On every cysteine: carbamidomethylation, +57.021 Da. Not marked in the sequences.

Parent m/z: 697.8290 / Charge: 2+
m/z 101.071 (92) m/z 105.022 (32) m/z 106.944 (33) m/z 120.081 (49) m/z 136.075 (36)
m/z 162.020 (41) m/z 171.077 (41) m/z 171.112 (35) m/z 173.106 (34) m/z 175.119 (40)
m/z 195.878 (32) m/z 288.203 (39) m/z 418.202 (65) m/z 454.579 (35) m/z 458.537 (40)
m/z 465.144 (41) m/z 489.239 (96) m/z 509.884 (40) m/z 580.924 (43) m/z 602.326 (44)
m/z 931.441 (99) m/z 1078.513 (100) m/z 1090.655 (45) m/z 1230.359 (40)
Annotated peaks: y1 (175.12), y4 (418.20), y5 (489.24), y6 (602.33), y9 (931.44), y10 (1078.51), b2-H2O (171.08), immonium Q (101.07), immonium F (120.08)
Suggested sequence: STQFEEAIAGGER (prob. 99%)
PTMs: none; Formula: C58H91N17O23; Theoretical neutral mass: 1393.6474 Da; Cleavages seen: 6 of 12; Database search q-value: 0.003; Species: Physcomitrium patens; Residues the ladder does not order: S1-Q3, E5-A7, G10-E12

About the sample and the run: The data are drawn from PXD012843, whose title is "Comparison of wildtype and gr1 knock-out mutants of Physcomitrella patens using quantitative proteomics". The sample originates from Physcomitrium patens. The proteins had been digested by trypsin. Measured on Q Exactive (HCD).